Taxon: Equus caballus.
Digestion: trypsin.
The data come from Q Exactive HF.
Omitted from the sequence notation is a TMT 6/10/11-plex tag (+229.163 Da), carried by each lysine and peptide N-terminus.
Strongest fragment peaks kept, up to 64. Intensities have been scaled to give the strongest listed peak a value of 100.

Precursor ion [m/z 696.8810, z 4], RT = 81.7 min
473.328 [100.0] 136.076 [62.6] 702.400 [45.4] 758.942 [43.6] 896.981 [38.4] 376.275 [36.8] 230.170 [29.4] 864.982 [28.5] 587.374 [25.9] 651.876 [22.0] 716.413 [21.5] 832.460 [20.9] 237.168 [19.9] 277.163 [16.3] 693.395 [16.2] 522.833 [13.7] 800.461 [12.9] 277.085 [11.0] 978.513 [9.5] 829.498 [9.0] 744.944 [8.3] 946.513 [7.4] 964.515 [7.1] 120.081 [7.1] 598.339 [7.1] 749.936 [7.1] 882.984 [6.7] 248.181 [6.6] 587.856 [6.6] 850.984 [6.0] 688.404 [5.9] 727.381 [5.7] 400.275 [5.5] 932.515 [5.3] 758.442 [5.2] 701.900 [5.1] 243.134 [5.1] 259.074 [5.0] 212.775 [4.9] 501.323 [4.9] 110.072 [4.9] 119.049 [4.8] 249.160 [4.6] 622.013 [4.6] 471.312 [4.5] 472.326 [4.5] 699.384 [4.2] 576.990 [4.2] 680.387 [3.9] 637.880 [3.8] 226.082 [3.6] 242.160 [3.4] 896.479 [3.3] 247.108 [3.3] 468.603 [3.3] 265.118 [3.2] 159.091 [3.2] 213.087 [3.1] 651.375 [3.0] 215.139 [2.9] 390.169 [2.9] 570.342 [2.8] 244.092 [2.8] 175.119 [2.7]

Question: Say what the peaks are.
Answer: 376.275 [y1], 473.328 [y2], 237.168 [y2++], 587.374 [y3], 716.413 [y4], 829.498 [y5], 400.275 [b2], 501.323 [b3], 522.833 [b5++], 651.876 [b7++], 702.400 [b8++], 758.942 [b9++], 832.460 [b10++], 896.981 [b11++], 978.513 [b12++], 570.342 [y3-NH3], 699.384 [y4-NH3], 693.395 [b8-H2O++], 749.936 [b9-H2O++], 215.139 [int IT], 226.082 [int EN-H2O], 243.134 [int LE], 244.092 [int EN], 259.074 [int M(+15.99)E-H2O], 277.085 [int M(+15.99)E], 390.169 [int LM(+15.99)E], 136.076 [immonium Y], 159.091 [immonium W], 230.170 [whole tag]

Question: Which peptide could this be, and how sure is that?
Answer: GITWKEETLM(+15.99)EYLENPK (prob. 0.99)